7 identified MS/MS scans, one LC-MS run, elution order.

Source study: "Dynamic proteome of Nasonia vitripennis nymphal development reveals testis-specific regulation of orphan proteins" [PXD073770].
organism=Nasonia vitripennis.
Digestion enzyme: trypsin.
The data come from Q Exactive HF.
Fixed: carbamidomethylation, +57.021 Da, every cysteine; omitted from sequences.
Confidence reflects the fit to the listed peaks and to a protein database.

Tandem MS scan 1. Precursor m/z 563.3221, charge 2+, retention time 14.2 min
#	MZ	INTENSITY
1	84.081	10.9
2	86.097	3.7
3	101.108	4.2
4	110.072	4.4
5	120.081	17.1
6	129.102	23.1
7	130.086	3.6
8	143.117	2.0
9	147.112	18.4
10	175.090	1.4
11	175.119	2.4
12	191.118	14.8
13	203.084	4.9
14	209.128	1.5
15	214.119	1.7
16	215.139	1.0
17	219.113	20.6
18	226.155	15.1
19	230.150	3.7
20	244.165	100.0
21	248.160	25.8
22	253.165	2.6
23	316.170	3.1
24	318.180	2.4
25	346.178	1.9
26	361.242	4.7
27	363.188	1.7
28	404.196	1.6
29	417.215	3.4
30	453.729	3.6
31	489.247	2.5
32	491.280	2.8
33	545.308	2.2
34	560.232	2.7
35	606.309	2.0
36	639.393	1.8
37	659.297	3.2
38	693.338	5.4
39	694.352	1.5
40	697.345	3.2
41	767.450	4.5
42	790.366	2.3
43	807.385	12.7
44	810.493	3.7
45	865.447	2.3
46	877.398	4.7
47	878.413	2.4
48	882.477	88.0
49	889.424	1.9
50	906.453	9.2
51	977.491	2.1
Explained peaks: 84.081: immonium K-NH3; 86.097: immonium L/I; 101.108: immonium K; 129.102: y1-H2O; 130.086: y1-NH3; 147.112: y1; 226.155: y2-H2O; 244.165: y2; 253.165: b2-NH3; 639.393: b5; 767.450: b6; 865.447: b7-NH3; 882.477: b7
Best hit: IRQQLQDPK (99%)
Further peaks fit a co-eluting peptide: FAVNSDKDTK [z=2] - 219.113: b2; 248.160: y2; 318.180: b3; 363.188: y3; 491.280: y4; 606.309: y5; 693.338: y6; 807.385: y7; 877.398: b8; 906.453: y8; 977.491: y9

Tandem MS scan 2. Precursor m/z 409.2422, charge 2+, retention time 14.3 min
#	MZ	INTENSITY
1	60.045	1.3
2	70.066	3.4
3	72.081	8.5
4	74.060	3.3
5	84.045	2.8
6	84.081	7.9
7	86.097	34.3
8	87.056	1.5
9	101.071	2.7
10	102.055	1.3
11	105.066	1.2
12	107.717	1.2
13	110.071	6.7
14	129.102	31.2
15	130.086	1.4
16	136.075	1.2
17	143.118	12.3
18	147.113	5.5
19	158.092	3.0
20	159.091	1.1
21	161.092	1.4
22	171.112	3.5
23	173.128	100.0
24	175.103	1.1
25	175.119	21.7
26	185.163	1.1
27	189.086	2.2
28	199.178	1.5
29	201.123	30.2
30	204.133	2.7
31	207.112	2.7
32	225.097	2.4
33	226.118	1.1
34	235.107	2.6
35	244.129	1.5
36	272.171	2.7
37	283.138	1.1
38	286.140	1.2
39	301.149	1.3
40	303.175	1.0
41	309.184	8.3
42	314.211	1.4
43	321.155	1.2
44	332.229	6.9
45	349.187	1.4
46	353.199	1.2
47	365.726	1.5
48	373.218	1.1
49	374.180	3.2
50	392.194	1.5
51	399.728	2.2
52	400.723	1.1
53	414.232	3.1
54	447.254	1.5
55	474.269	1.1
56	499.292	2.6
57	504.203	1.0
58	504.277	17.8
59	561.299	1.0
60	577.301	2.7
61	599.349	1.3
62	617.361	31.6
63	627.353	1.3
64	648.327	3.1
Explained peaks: 60.045: a1; 84.081: immonium K-NH3; 86.097: immonium L/I; 129.102: y1-H2O; 130.086: y1-NH3; 143.118: int. LG-CO; 147.113: y1; 171.112: int. LG; 173.128: a2; 201.123: b2; 204.133: y2; 244.129: y5-NH3²⁺; 286.140: int. LGD; 301.149: int. GDK; 309.184: y6²⁺; 332.229: y3; 365.726: y7²⁺; 414.232: int. LGDK; 447.254: y4; 504.277: y5; 599.349: y6-H2O; 617.361: y6
Best hit: SILGDKGK (99%)

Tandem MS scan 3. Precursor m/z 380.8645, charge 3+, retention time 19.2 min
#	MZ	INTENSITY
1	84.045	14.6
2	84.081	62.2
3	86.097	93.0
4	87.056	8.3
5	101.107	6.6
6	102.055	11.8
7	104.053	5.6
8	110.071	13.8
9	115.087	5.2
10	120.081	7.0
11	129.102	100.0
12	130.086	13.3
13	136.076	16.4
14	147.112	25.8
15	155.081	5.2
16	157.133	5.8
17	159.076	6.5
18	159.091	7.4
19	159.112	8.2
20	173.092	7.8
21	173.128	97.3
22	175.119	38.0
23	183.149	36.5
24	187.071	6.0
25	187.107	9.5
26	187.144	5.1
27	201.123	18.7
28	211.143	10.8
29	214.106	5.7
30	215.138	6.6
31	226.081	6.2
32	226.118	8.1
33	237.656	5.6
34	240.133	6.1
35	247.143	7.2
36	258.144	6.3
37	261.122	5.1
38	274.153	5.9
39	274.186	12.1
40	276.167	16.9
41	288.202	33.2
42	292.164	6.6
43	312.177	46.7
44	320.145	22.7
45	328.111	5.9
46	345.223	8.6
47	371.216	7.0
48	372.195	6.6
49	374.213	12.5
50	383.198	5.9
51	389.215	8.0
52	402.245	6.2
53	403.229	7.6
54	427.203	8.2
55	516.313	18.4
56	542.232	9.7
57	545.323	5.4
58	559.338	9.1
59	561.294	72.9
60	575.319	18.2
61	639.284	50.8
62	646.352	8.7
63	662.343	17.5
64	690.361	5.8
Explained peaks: 84.081: immonium K-NH3; 86.097: immonium L/I; 101.107: a1; 110.071: immonium H; 136.076: immonium Y; 175.119: y1; 214.106: y3²⁺; 274.153: b2-H2O; 292.164: b2; 312.177: y2; 320.145: y5²⁺; 328.111: int. PDD; 372.195: b3-NH3; 389.215: b3; 427.203: y3; 542.232: y4; 639.284: y5
Best hit: KYPIPDDHR (99%)

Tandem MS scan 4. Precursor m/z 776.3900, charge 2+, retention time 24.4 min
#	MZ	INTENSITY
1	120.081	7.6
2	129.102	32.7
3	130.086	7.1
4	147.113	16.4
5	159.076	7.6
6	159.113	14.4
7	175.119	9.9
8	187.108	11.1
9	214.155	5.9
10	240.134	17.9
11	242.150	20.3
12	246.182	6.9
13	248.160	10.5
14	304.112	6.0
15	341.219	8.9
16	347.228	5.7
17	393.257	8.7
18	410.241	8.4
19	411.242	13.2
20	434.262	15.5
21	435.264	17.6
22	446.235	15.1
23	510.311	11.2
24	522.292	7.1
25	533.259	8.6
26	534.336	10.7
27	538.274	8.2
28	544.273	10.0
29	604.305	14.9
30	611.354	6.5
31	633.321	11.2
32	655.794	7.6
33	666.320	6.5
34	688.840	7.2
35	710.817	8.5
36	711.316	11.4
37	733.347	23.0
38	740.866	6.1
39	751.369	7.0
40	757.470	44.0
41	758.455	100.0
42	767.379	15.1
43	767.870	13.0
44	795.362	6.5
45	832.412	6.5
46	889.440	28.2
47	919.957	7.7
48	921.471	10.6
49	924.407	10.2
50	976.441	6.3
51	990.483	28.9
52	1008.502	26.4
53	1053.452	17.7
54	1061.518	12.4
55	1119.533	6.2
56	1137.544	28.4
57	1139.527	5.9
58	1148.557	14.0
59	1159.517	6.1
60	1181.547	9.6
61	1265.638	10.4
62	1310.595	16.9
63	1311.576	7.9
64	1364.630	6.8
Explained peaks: 120.081: immonium F; 129.102: y1-H2O; 130.086: y1-NH3; 147.113: y1; 159.076: b2; 246.182: y2; 522.292: y4; 544.273: b5; 633.321: y11²⁺; 688.840: y12-NH3²⁺; 740.866: y13²⁺; 767.379: prec-H2O²⁺; 767.870: prec-NH3²⁺; 921.471: y8; 990.483: y9-H2O; 1008.502: y9; 1119.533: y10-H2O; 1137.544: y10; 1159.517: b11; 1265.638: y11
Best hit: ASQKESGENVEFVK (99%)
Further peaks fit a co-eluting peptide: SVSESATGVEASPSSR [z=2] - 175.119: y1; 187.108: b2; 446.235: y4; 604.305: y6; 733.347: y7; 832.412: y8; 889.440: y9; 1061.518: y11; 1148.557: y12; 1364.630: y14

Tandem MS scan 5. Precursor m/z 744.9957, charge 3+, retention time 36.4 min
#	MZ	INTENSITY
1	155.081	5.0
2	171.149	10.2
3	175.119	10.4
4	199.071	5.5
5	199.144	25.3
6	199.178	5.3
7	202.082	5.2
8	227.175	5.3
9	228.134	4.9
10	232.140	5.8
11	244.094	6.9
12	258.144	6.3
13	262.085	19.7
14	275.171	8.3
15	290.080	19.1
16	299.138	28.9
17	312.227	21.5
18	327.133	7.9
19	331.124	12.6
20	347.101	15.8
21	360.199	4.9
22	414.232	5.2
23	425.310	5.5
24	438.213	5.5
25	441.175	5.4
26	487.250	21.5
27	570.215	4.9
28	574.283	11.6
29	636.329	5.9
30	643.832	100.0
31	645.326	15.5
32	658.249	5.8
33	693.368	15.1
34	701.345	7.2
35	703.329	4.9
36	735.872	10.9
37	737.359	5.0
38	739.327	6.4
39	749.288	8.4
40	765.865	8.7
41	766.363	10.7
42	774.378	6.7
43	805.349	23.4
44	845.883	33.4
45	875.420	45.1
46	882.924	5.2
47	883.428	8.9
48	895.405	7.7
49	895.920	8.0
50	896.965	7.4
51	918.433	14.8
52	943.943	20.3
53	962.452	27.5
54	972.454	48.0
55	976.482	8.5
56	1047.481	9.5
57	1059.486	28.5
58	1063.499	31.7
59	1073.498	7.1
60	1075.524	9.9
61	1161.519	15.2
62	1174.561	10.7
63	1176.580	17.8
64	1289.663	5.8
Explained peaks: 175.119: y1; 244.094: int. ADG; 262.085: a2; 290.080: b2; 347.101: b3; 643.832: y12²⁺; 693.368: y6; 701.345: y13²⁺; 765.865: y14²⁺; 766.363: y14²⁺+i; 845.883: y15²⁺; 943.943: y17²⁺; 972.454: y18²⁺; 976.482: y9
Best hit: CEGPVCEDPGRPADGYQVAR (99%)

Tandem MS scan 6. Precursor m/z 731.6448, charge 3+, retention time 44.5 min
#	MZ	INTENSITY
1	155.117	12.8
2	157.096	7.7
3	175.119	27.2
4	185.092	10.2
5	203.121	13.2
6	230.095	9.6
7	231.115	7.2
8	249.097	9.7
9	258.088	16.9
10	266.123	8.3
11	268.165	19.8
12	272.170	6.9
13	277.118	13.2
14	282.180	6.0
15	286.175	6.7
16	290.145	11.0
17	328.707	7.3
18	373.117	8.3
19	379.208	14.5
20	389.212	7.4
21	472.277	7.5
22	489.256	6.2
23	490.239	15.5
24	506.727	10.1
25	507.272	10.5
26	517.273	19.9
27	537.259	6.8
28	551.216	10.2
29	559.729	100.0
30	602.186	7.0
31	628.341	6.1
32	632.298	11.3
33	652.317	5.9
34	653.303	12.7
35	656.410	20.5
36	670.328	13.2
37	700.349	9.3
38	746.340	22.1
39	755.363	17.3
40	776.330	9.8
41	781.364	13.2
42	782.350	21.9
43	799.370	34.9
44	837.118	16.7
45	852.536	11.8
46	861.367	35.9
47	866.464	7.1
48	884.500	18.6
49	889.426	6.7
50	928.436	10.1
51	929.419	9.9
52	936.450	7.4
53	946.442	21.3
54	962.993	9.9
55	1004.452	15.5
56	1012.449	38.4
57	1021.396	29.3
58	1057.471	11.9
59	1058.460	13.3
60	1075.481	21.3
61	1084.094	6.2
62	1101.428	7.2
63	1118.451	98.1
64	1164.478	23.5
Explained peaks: 175.119: y1; 230.095: int. PC-CO; 249.097: b2-NH3; 258.088: int. PC; 266.123: b2; 277.118: int. EF; 290.145: y2; 373.117: int. PCD; 379.208: b3; 389.212: y3; 489.256: b4-H2O; 490.239: b4-NH3; 517.273: y4; 551.216: y9-NH3²⁺; 559.729: y9²⁺; 602.186: int. PCDND; 632.298: y5; 652.317: b5-H2O; 653.303: b5-NH3; 670.328: b5; 746.340: y6; 781.364: b6-H2O; 782.350: b6-NH3; 799.370: b6; 861.367: y7; 928.436: b7-H2O; 929.419: b7-NH3; 946.442: b7; 1021.396: y8; 1057.471: b8-H2O; 1058.460: b8-NH3; 1075.481: b8; 1101.428: y9-NH3; 1118.451: y9
Best hit: QHIQYEFEPCDNDQVDR (99%)

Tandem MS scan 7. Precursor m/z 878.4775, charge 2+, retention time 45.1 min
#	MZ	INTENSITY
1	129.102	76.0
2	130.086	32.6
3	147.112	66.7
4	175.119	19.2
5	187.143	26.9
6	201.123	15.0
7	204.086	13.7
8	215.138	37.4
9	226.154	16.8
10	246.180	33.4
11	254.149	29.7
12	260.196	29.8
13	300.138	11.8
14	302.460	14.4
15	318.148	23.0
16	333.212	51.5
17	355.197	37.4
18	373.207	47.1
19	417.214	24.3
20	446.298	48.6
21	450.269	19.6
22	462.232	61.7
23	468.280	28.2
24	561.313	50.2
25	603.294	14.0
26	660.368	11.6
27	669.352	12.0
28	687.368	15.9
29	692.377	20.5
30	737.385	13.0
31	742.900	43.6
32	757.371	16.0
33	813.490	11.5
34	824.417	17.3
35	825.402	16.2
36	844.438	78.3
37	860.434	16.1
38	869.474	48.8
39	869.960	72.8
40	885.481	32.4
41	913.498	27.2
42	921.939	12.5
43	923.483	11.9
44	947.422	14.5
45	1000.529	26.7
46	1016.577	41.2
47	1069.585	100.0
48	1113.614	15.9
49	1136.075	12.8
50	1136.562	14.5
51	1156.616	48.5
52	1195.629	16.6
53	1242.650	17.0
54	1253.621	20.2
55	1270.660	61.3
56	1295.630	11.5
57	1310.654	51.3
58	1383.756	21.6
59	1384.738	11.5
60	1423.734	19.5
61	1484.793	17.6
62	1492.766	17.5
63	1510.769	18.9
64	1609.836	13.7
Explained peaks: 129.102: y1-H2O; 130.086: y1-NH3; 147.112: y1; 187.143: int. TI-CO; 201.123: int. IS; 215.138: int. TI; 226.154: int. PK; 246.180: y2; 254.149: b3-H2O; 333.212: y3; 355.197: b4-H2O; 373.207: b4; 446.298: y4; 468.280: b5-H2O; 669.352: b7-H2O; 687.368: b7; 692.377: y13²⁺; 742.900: y14²⁺; 844.438: y8; 869.474: prec-H2O²⁺; 869.960: prec-NH3²⁺; 1069.585: y10; 1156.616: y11; 1195.629: b12; 1270.660: y12; 1310.654: b13; 1423.734: b14; 1484.793: y14; 1492.766: b15-H2O; 1510.769: b15; 1609.836: b16
Best hit: GTITLNSPKPADDISVK (99%)